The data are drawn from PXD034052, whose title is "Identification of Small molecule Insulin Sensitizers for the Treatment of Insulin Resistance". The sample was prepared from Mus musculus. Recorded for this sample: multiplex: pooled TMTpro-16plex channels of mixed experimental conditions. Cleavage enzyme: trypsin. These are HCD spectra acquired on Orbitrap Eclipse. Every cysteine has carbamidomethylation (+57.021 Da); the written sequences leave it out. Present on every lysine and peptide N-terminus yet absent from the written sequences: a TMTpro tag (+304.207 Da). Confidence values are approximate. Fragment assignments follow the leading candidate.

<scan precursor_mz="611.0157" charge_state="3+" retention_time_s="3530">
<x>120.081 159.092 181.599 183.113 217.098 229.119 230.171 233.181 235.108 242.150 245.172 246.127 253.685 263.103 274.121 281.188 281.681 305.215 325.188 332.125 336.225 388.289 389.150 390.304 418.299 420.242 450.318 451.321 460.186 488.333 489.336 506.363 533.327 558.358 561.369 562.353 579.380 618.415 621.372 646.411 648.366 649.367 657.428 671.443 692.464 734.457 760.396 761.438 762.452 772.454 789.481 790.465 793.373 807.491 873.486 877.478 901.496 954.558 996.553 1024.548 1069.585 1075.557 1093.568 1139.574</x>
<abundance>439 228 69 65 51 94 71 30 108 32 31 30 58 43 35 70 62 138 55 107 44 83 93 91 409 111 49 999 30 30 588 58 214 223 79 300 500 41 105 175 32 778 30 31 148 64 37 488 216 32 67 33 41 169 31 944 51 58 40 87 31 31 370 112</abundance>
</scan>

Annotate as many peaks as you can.
451.32 (y1 +K), 579.38 (y2 +Q), 692.46 (y3 +L), 807.49 (y4 +S(+27.99)), 954.56 (y5 +F), 1069.59 (y6 +D), 418.30 (b1 +I), 489.34 (b2 +A), 649.37 (b3 +C), 762.45 (b4 +L), 877.48 (b5 +D), 1024.55 (b6 +F), 1139.57 (b7 +S(+27.99)), 561.37 (y2-18), 562.35 (y2-17), 281.68 (y2-17^2), 789.48 (y4-18), 790.47 (y4-17), 390.30 (a1), 621.37 (a3), 734.46 (a4), 996.55 (a6), 229.12 (int(LD)), 235.11 (int(DF-28)), 242.15 (int(LQ)), 246.13 (int(CL-28)), 263.10 (int(DF)), 274.12 (int(CL)), 389.15 (int(CLD)), 460.19 (int(ACLD)), 120.08 (imm F), 305.22 (cleaved tag)

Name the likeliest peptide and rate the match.
* IACLDFS(+27.99)LQK (fairly high)

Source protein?
T-complex protein 1 subunit alpha (Tcp1, P11983), residues 234 to 243.

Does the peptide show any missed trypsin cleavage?
It has none.